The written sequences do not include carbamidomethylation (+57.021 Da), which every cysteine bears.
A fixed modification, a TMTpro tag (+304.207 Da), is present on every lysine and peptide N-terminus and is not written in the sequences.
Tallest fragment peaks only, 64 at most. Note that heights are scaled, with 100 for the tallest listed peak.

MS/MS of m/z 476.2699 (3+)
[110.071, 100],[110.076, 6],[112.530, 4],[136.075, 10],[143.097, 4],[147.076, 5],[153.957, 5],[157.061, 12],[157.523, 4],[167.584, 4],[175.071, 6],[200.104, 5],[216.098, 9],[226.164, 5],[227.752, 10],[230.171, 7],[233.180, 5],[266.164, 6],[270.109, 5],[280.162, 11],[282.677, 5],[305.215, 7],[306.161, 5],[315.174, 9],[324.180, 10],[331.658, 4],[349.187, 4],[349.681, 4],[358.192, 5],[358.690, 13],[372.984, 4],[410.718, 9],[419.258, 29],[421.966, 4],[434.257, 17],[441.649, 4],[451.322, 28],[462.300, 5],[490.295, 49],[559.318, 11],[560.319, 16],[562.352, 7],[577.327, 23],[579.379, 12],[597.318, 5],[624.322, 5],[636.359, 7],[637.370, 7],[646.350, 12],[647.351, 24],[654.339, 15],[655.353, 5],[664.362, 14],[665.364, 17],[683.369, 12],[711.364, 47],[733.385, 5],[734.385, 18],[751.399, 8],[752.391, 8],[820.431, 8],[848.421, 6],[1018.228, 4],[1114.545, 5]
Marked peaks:
* 110.071 = imm(H)
* 136.075 = imm(Y)
* 226.164 = y(1)++
* 305.215 = intact tag
* 434.257 = b(1)
* 451.322 = y(1)
* 562.352 = y(2)-NH3
* 579.379 = y(2)
* 597.318 = b(2)
* 654.339 = b(3)
* 683.369 = a(4)
* 711.364 = b(4)
* 820.431 = a(5)
* 848.421 = b(5)
Likeliest peptide: EYGGHQK
Probability: 0.95
Modified residues: only the fixed ones | Elemental formula: C51[13C]14H101N13[15N]4O18 | Theoretical neutral mass: 1425.7862 Da | Precursor mass error: +1.2 ppm | Explained intensity: 38% | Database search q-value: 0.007 | From protein: Target of rapamycin complex subunit LST8 (MLST8, Q9BVC4) | Taxon: Homo sapiens | Order taken from the database: none

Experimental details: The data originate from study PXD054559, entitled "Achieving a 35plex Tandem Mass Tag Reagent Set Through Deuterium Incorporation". In terms of species, the sample is from Homo sapiens. The sample: material: cells. Digestion was done with trypsin. The peptide ions were fragmented by HCD.